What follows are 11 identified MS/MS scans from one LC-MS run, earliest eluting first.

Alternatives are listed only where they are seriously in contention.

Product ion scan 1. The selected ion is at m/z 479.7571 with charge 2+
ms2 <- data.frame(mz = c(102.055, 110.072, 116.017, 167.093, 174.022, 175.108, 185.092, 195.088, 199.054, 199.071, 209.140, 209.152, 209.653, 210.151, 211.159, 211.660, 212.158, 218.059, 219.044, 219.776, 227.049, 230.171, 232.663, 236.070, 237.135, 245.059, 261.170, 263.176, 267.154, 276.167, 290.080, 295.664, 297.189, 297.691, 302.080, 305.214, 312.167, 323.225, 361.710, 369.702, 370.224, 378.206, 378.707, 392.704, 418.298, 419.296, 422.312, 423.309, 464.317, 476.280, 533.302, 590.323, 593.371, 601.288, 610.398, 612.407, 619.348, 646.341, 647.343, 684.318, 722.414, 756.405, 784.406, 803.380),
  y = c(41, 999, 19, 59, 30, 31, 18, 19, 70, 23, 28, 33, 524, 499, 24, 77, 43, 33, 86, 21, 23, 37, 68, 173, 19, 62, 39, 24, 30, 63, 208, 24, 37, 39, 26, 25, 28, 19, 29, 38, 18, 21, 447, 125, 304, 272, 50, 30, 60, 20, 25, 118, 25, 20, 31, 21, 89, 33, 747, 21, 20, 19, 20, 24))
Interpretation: [+304.2071]-GGGGGGHVG (95%)
Peak annotations: 110.072 -> imm. H | 175.108 -> y2 | 305.214 -> cleaved tag | 312.167 -> y3 | 392.704 -> b7^2+ | 476.280 -> b3 | 533.302 -> b4 | 590.323 -> b5 | 619.348 -> a6 | 647.343 -> b6 | 756.405 -> a7 | 784.406 -> b7

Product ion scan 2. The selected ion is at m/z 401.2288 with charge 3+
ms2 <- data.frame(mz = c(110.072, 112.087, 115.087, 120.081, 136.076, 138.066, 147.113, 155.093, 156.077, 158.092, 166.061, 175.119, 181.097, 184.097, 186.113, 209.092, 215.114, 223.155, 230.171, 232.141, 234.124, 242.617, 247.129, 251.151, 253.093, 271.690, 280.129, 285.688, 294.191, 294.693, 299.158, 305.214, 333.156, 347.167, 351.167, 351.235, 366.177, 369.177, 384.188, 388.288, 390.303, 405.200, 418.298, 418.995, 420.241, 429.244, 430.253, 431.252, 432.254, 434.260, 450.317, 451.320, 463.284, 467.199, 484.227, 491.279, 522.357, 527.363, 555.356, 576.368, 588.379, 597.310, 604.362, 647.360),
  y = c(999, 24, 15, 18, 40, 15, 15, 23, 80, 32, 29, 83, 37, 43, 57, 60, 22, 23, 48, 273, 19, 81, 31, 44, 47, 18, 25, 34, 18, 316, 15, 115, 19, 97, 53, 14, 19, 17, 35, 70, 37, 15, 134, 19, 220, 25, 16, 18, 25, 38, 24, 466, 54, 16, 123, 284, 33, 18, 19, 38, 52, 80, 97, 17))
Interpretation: [+304.2071]-DAILHDGR isolated at M+1 (99%)
Peak annotations: 110.072 -> imm. H | 112.087 -> imm. R-NH3 | 158.092 -> y1-NH3 | 175.119 -> y1 | 215.114 -> y2-NH3 | 223.155 -> LH-CO internal | 232.141 -> y2 | 242.617 -> y4^2+ | 251.151 -> LH internal | 253.093 -> HD internal | 299.158 -> y5^2+ | 305.214 -> cleaved tag | 347.167 -> y3 | 366.177 -> LHD internal | 420.241 -> b1 | 463.284 -> a2 | 467.199 -> y4-NH3 | 484.227 -> y4 | 491.279 -> b2 | 576.368 -> a3 | 597.310 -> y5 | 604.362 -> b3

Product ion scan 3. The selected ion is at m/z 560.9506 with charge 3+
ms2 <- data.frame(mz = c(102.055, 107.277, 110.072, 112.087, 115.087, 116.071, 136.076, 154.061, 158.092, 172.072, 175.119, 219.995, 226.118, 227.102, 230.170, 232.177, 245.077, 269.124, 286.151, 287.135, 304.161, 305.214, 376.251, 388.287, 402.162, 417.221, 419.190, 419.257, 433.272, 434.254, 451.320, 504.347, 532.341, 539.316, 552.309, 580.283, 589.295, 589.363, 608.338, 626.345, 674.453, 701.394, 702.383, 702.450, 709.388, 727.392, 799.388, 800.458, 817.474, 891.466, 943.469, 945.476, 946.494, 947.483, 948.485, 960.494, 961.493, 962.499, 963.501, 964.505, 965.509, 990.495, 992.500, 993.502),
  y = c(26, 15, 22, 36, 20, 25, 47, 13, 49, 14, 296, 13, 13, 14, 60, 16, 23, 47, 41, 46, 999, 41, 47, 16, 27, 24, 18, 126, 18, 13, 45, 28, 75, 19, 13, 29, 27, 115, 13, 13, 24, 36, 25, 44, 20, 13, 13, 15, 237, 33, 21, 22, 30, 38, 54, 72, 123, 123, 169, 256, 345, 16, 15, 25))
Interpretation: [+304.2071]-AYSTAATEYGGQR isolated at M+2 (90%)
Peak annotations: 102.055 -> imm. E | 112.087 -> imm. R-NH3 | 136.076 -> imm. Y | 158.092 -> y1-NH3 | 175.119 -> y1 | 286.151 -> y2-NH3 | 305.214 -> cleaved tag | 376.251 -> b1 | 417.221 -> y4 | 539.316 -> b2 | 580.283 -> y5 | 608.338 -> b3-H2O | 626.345 -> b3 | 709.388 -> b4-H2O | 727.392 -> b4

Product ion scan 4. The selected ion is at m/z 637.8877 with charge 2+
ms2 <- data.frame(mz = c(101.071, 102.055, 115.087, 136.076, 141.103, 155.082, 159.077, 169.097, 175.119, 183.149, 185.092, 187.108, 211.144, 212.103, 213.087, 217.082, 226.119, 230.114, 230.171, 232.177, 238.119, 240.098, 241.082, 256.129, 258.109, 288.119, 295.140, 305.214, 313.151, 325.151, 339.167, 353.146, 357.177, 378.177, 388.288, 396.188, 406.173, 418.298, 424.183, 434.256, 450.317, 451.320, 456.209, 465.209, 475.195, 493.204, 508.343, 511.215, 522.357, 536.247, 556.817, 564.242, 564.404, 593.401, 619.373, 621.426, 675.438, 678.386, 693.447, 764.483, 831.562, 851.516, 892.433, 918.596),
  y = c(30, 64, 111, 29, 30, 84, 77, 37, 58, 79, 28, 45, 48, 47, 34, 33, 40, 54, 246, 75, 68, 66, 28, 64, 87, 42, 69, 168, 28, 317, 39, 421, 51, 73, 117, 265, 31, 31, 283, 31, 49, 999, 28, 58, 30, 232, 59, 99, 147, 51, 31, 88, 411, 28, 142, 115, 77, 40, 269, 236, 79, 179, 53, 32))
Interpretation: QEVSPIVAK[+304.2071] (99%)
Peak annotations: 101.071 -> a1 | 102.055 -> imm. E | 230.114 -> a2 | 240.098 -> b2-H2O | 241.082 -> b2-NH3 | 258.109 -> b2 | 305.214 -> cleaved tag | 339.167 -> b3-H2O | 357.177 -> b3 | 451.320 -> y1 | 522.357 -> y2 | 621.426 -> y3 | 831.562 -> y5 | 918.596 -> y6

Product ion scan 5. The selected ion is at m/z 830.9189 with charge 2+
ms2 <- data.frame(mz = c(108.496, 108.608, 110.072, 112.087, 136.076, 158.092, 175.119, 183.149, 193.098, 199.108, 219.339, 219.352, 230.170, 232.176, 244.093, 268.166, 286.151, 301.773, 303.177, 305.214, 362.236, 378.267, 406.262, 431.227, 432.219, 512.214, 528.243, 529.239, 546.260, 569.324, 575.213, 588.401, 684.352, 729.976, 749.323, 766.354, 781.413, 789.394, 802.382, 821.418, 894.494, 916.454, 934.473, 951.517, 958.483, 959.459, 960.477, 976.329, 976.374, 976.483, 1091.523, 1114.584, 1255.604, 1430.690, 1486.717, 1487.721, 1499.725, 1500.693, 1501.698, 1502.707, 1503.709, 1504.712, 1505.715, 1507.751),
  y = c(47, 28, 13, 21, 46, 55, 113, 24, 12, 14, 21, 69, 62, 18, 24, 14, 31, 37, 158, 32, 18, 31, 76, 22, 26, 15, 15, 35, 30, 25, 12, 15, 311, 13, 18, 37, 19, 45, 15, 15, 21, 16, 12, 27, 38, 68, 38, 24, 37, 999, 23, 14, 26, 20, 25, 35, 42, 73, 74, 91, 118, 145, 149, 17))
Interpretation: [+304.2071]-TYDPIGYNEGAR isolated at M+1 (99%)
Peak annotations: 112.087 -> imm. R-NH3 | 136.076 -> imm. Y | 158.092 -> y1-NH3 | 175.119 -> y1 | 244.093 -> NE internal | 268.166 -> PIG internal | 286.151 -> y3-NH3 | 303.177 -> y3 | 305.214 -> cleaved tag | 378.267 -> a1 | 406.262 -> b1 | 431.227 -> PIGY internal | 432.219 -> y4 | 528.243 -> y5-H2O | 529.239 -> y5-NH3 | 546.260 -> y5 | 569.324 -> b2 | 684.352 -> b3 | 749.323 -> y7-NH3 | 766.354 -> y7 | 781.413 -> b4 | 821.418 -> p-H2O^2+ | 894.494 -> b5 | 951.517 -> b6 | 958.483 -> y9-H2O | 959.459 -> y9-NH3 | 976.483 -> y9 | 1091.523 -> y10 | 1114.584 -> b7

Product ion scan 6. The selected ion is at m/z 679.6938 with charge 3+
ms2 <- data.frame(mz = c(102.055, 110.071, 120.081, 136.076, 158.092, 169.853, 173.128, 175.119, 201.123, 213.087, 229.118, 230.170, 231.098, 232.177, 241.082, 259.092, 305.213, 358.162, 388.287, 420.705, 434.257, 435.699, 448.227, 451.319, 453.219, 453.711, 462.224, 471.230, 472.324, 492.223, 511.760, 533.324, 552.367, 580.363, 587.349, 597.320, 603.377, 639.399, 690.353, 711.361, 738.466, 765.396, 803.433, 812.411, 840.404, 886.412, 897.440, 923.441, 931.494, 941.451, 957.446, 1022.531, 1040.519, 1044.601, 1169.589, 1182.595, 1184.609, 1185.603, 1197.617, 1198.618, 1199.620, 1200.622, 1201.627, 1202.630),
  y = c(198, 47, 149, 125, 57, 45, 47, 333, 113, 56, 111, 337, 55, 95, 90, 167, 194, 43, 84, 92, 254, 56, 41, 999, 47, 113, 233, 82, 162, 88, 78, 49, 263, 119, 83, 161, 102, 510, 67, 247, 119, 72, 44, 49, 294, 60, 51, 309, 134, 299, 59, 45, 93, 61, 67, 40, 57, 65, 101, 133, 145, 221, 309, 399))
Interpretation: [+304.2071]-EYNETVEEVSTK[+304.2071] isolated at M+1 (99%)
Peak annotations: 102.055 -> imm. E | 136.076 -> imm. Y | 305.213 -> cleaved tag | 358.162 -> VEE internal | 434.257 -> b1 | 451.319 -> y1 | 552.367 -> y2 | 597.320 -> b2 | 639.399 -> y3 | 711.361 -> b3 | 738.466 -> y4 | 812.411 -> a4 | 840.404 -> b4 | 923.441 -> b5-H2O | 941.451 -> b5 | 1040.519 -> b6

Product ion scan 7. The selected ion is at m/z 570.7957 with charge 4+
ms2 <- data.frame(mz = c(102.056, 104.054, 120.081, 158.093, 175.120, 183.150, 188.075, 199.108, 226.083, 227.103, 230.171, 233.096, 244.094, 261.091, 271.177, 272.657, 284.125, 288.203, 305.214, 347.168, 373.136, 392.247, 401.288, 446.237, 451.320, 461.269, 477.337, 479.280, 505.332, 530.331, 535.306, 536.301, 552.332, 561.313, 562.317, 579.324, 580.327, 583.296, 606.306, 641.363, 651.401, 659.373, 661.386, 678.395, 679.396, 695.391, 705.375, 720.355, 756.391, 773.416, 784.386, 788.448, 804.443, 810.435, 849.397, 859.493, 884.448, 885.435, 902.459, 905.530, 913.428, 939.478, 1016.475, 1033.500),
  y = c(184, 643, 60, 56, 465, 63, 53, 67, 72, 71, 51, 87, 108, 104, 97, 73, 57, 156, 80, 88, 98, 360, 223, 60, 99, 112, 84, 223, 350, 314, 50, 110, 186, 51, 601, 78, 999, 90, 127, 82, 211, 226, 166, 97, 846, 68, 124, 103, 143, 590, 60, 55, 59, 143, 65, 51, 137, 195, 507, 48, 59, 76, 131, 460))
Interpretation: [+304.2071]-SIPEGAVVC[+57.0215]NVEHHVGDR isolated at M+1 (98%)
Peak annotations: 102.056 -> imm. E | 158.093 -> y1-NH3 | 175.120 -> y1 | 305.214 -> cleaved tag | 347.168 -> y3 | 392.247 -> b1 | 446.237 -> y4 | 477.337 -> a2 | 505.332 -> b2 | 583.296 -> y5 | 720.355 -> y6 | 788.448 -> b5 | 849.397 -> y7 | 859.493 -> b6

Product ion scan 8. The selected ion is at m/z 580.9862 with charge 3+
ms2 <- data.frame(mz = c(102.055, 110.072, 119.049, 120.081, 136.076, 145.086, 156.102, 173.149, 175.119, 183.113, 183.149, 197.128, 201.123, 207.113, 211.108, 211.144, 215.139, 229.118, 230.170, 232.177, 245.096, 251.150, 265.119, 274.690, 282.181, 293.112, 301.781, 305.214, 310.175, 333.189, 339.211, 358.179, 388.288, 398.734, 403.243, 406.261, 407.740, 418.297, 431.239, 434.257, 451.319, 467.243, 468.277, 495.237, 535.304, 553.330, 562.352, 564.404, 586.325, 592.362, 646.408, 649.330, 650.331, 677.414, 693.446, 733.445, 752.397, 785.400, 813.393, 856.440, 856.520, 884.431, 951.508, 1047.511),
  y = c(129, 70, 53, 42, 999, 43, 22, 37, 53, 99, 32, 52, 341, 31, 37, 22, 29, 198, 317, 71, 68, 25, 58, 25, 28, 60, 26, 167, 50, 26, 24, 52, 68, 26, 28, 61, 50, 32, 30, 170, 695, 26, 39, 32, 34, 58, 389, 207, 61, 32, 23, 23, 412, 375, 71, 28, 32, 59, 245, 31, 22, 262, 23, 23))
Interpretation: [+304.2071]-TEDYAYEIK[+304.2071] isolated at M+1 (99%)
Peak annotations: 102.055 -> imm. E | 136.076 -> imm. Y | 265.119 -> YE-CO internal | 293.112 -> YE internal | 305.214 -> cleaved tag | 406.261 -> b1 | 451.319 -> y1 | 535.304 -> b2 | 564.404 -> y2 | 650.331 -> b3 | 693.446 -> y3 | 785.400 -> a4 | 813.393 -> b4 | 856.440 -> a5 | 884.431 -> b5

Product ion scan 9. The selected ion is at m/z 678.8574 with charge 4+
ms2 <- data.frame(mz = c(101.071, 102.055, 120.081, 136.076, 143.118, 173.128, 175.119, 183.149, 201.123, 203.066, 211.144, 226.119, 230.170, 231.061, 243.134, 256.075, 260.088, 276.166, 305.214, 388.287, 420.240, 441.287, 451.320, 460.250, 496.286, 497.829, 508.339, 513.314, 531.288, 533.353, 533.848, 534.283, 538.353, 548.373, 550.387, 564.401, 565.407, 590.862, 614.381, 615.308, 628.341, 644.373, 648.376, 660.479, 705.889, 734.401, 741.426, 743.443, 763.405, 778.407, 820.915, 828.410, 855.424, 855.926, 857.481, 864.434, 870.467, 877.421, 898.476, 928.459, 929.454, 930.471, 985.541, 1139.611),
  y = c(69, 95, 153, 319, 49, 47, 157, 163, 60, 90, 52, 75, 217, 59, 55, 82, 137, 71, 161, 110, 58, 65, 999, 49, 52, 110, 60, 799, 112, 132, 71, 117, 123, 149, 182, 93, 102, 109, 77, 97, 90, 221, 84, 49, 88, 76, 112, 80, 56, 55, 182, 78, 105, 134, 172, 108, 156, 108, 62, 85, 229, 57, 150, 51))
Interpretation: [+304.2071]-K[+304.2071]GSLADDDDDSLEIDPQLR isolated at M+2 (99%)
Peak annotations: 101.071 -> imm. Q | 102.055 -> imm. E | 175.119 -> y1 | 305.214 -> cleaved tag | 441.287 -> b3^2+ | 496.286 -> y4-NH3 | 497.829 -> b4^2+ | 513.314 -> y4 | 533.353 -> b5^2+ | 590.862 -> b6^2+ | 628.341 -> y5 | 648.376 -> b7^2+ | 705.889 -> b8^2+ | 741.426 -> y6 | 763.405 -> b9^2+ | 820.915 -> b10^2+ | 855.424 -> b11-H2O^2+ | 855.926 -> b11-NH3^2+ | 864.434 -> b11^2+ | 870.467 -> y7

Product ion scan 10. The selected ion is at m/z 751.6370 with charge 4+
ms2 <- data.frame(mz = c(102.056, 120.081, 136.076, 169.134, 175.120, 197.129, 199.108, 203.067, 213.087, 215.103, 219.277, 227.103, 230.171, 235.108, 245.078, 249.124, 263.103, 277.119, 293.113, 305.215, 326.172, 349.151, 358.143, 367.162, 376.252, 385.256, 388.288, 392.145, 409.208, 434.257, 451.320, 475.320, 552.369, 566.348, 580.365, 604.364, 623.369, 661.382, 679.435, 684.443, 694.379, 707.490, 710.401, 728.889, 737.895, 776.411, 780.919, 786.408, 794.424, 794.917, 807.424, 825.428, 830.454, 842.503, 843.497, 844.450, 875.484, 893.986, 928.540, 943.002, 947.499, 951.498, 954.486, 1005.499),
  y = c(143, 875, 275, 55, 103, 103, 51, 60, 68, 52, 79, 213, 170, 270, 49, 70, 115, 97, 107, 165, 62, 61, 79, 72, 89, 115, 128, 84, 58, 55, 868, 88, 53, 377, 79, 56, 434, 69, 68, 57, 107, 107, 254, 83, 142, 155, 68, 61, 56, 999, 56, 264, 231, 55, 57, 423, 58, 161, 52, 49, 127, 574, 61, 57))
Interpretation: [+304.2071]-AVGEDVIRNESNVVDFEDSGDK[+304.2071] isolated at M+1 (99%)
Peak annotations: 102.056 -> imm. E | 120.081 -> imm. F | 203.067 -> DS internal | 215.103 -> DV internal | 235.108 -> DF-CO internal | 245.078 -> ED internal | 249.124 -> FE-CO internal | 263.103 -> DF internal | 277.119 -> FE internal | 305.215 -> cleaved tag | 376.252 -> b1 | 392.145 -> DFE internal | 451.320 -> y1 | 475.320 -> b2 | 566.348 -> y2 | 623.369 -> y3 | 661.382 -> b4 | 694.379 -> b10^2+ | 710.401 -> y4 | 728.889 -> b11-H2O^2+ | 737.895 -> b11^2+ | 776.411 -> b5 | 786.408 -> b12-NH3^2+ | 794.917 -> b12^2+ | 807.424 -> y5-H2O | 825.428 -> y5 | 844.450 -> b13^2+ | 875.484 -> b6 | 893.986 -> b14^2+ | 951.498 -> b15^2+

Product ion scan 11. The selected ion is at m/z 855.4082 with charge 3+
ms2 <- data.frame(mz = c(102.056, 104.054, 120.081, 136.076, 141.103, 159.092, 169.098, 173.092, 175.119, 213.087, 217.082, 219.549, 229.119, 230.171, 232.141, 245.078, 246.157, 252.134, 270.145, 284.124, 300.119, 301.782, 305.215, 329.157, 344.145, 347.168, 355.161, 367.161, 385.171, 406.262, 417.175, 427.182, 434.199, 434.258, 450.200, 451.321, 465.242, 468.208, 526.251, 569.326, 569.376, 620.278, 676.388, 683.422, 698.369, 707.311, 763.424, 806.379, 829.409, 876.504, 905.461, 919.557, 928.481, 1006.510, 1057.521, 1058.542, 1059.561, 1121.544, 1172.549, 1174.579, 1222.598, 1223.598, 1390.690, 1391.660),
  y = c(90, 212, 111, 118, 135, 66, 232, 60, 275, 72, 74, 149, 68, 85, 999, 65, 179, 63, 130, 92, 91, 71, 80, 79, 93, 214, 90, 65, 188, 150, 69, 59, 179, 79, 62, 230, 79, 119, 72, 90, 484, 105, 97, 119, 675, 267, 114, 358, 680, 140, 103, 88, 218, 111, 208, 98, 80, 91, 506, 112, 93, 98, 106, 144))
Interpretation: [+304.2071]-TYEMVEDPATDTVVSWSN[+0.9840]GR isolated at M+2 (90%)
Peak annotations: 102.056 -> imm. E | 104.054 -> imm. M | 136.076 -> imm. Y | 141.103 -> PA-CO internal | 159.092 -> imm. W | 169.098 -> PA internal | 173.092 -> AT internal | 175.119 -> y1 | 213.087 -> DP internal | 217.082 -> TD internal | 229.119 -> VE internal | 232.141 -> y2 | 245.078 -> ED internal | 252.134 -> PAT-H2O internal | 270.145 -> PAT internal | 284.124 -> DPA internal | 305.215 -> cleaved tag | 329.157 -> y3-H2O | 344.145 -> VED internal | 347.168 -> y3 | 385.171 -> DPAT internal | 406.262 -> b1 | 417.175 -> y4-NH3 | 434.199 -> y4 | 569.326 -> b2 | 620.278 -> y5 | 698.369 -> b3 | 707.311 -> y6 | 806.379 -> y7 | 829.409 -> b4 | 928.481 -> b5 | 1057.521 -> b6 | 1172.549 -> b7

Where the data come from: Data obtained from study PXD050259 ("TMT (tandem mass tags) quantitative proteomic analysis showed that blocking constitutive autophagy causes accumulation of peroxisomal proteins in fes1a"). The sample analysed here came from Arabidopsis thaliana. Conditions of this sample: material: seedlings; medium: MS solid medium. Proteolysis: trypsin. Instrument: Q Exactive HF; fragmentation: HCD.